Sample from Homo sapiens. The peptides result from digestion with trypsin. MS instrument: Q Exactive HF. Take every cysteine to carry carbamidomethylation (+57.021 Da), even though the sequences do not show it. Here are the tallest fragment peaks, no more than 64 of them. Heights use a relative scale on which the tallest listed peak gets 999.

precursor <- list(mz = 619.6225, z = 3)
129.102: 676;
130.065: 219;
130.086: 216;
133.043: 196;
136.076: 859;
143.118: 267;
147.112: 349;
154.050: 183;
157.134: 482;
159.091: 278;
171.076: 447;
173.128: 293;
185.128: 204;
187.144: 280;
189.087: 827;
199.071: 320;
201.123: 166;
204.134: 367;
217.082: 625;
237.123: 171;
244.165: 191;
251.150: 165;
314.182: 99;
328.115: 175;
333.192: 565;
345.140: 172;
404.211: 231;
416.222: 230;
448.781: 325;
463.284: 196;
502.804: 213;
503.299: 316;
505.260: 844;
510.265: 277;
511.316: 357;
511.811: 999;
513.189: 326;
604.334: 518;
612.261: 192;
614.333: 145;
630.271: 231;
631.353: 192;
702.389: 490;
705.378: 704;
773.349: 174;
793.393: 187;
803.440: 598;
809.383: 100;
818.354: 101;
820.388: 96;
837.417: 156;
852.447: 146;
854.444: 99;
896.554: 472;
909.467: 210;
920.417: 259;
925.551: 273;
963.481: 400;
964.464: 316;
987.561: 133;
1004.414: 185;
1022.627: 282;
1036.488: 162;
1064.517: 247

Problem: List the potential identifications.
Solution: ESEQGVYTCTAQGIWK
Probability correct: 0.99

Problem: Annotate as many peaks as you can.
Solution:
  136.08 imm. Y
  189.09 a2
  129.10 y1-H2O
  217.08 b2
  803.44 y7
  333.19 y2
  702.39 y6
  147.11 y1
  513.19 b5-H2O
  199.07 b2-H2O
  503.30 y4
  159.09 imm. W
  1064.52 y9
  630.27 b6
  130.09 y1-NH3
  133.04 imm. C(cam)
  612.26 b6-H2O
  631.35 y5
  328.12 b3-H2O
  345.14 SEQ internal
  614.33 y5-NH3
Probable second peptide in the scan: SEETKENEGFTVTAEGK, charge 3, m/z 619.29; its peaks: y2 204.13, y4 404.21, y5 505.26, y7 705.38, b7 818.35, y8 852.45, y9 909.47, b9 1004.41